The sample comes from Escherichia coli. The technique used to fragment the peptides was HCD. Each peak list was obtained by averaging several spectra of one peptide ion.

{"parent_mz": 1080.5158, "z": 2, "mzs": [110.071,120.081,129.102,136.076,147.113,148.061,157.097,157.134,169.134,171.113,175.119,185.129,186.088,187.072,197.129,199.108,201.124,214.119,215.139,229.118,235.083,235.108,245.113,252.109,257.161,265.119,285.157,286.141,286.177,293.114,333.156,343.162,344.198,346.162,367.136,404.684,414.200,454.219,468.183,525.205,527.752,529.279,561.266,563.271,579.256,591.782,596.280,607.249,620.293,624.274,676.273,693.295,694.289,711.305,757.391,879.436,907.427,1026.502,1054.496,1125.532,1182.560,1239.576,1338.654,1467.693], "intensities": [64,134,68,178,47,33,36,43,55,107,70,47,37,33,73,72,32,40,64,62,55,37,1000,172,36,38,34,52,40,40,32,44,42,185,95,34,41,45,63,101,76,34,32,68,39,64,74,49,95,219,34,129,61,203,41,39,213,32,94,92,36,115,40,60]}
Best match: NHDTGVSPVFAGGVEYAITPE
ID confidence: 99%
Monoisotopic mass: 2159.0171 Da; Share of listed intensity explained: 92%; Source protein: Outer membrane protein A (ompA, P0A910); Protein's organism: Escherichia coli; Stretches of unproven order: N1-H2, P8-V9, Y16-I18
Assignments: imm(H) = 110.071, imm(F) = 120.081, int GV-CO = 129.102, imm(Y) = 136.076, y1 = 148.061, int GV = 157.097, int AI-CO = 157.134, int PV-CO = 169.134, int TP-CO = 171.113, int AI = 185.129, int AGG = 186.088, int PV = 197.129, int TP = 199.108, int VE-CO = 201.124, int GGV = 214.119, int IT = 215.139, int VE = 229.118, b2-NH3 = 235.083, int YA = 235.108, y2 = 245.113, b2 = 252.109, int EY-CO = 265.119, int AGGV = 285.157, int GVE = 286.141, int AIT = 286.177, int EY = 293.114, int FAGG = 333.156, int GGVE = 343.162, int PVF = 344.198, y3 = 346.162, b3 = 367.136, b4 = 468.183, b5 = 525.205, b10++ = 527.752, int PVFAGG = 529.279, b11++ = 563.271, b12++ = 591.782, a6 = 596.280, b6-NH3 = 607.249, b13++ = 620.293, b6 = 624.274, b7-H2O = 693.295, b7-H2O isotope = 694.289, b7 = 711.305, a9 = 879.436, b9 = 907.427, a10 = 1026.502, b10 = 1054.496, b11 = 1125.532, b12 = 1182.560, b13 = 1239.576, b14 = 1338.654, b15 = 1467.693